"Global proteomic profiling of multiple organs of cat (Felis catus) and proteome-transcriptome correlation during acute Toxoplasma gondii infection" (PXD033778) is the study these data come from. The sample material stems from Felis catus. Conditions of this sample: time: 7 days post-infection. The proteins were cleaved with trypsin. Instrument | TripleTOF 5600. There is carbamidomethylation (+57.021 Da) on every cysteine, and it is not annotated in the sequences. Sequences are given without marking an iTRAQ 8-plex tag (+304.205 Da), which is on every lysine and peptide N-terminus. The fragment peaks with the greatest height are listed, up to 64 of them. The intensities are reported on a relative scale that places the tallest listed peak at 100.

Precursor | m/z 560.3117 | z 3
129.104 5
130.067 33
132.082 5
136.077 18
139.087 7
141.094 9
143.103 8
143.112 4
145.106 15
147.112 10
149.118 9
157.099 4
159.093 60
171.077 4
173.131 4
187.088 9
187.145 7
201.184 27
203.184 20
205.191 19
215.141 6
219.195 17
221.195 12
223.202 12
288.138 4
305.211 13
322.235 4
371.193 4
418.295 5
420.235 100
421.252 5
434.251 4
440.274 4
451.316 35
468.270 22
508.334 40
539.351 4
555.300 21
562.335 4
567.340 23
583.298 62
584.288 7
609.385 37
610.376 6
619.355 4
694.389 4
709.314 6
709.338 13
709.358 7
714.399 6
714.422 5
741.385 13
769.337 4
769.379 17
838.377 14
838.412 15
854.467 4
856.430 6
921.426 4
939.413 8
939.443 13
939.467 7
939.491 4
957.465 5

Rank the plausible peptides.
DYWSTLTGK
Confidence: 0.99

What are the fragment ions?
451.316: y_1
508.334: y_2
609.385: y_3
420.235: b_1
583.298: b_2
769.379: b_3
856.430: b_4
957.465: b_5
838.412: b_4-H2O
939.443: b_5-H2O
555.300: a_2
741.385: a_3
136.077: imm(Y)
159.093: imm(W)
305.211: cleaved tag

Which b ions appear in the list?
b1, b2, b3, b4 and b5.